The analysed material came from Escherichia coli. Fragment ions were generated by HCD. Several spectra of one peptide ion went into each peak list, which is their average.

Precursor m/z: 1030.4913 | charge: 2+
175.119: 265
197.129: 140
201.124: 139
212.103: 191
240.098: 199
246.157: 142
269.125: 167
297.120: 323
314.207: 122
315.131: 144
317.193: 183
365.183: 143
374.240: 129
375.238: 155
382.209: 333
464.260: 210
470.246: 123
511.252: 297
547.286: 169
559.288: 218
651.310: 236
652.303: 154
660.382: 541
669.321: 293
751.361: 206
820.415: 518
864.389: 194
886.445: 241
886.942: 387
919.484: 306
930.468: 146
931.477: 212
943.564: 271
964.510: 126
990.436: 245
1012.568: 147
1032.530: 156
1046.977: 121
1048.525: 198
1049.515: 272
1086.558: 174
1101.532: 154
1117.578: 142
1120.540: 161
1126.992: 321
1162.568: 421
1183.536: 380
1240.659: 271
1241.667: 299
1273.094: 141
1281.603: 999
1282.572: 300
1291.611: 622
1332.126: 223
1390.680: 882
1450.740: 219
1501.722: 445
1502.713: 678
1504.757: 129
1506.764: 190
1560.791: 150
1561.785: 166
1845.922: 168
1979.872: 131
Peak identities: 175.119 -> y1, 246.157 -> y2, 317.193 -> y3, 464.260 -> y4, 660.382 -> y6, 820.415 -> y7, 919.484 -> y8, 1048.525 -> y9, 1162.568 -> y10, 1291.611 -> y11, 1390.680 -> y12, 1560.791 -> y14, 886.942 -> y16^2, 751.361 -> b8-18, 1561.785 -> y14 isotope
First choice: ATDPN(+0.98)GIVENEVC(+57.02)PVFAAR
ID confidence: near certain, 99%
Matched intensity: 31%